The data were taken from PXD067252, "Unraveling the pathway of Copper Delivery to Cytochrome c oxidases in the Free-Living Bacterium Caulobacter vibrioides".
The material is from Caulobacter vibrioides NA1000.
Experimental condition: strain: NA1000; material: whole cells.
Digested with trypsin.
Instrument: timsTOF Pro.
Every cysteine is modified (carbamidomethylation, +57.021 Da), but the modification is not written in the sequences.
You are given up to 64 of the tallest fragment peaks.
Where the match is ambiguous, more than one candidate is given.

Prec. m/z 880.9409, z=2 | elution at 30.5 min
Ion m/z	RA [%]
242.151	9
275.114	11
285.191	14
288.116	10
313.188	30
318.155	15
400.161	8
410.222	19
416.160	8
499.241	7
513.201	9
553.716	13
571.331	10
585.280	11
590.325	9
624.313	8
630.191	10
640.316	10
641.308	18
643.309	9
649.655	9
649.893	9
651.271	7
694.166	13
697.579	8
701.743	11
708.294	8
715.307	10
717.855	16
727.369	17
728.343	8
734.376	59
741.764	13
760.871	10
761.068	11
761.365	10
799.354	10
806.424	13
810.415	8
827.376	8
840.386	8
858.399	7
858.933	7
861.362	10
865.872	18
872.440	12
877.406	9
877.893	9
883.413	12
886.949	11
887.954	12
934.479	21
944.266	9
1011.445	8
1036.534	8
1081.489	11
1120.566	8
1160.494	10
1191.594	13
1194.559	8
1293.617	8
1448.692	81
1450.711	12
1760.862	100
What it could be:
  AVAAPCASVEAPTPYTR | probable, 90%
Modifications: only the fixed ones
Error: +6.2 ppm
Explained intensity: 38%
Cleavages seen: 6 of 16
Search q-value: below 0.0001
Measured neutral mass: 1759.867 Da
Residues the ladder does not order: A1-A3, P5-C6, V9-A11, P12-R17
Fragment matches: 734.376 y6; 1120.566 y10; 1191.594 y11; 1448.692 y13; 242.151 b3; 313.188 b4; 641.308 b7; 728.343 b8; 285.191 a4; 1760.862 prec; 416.160 internal-PCAS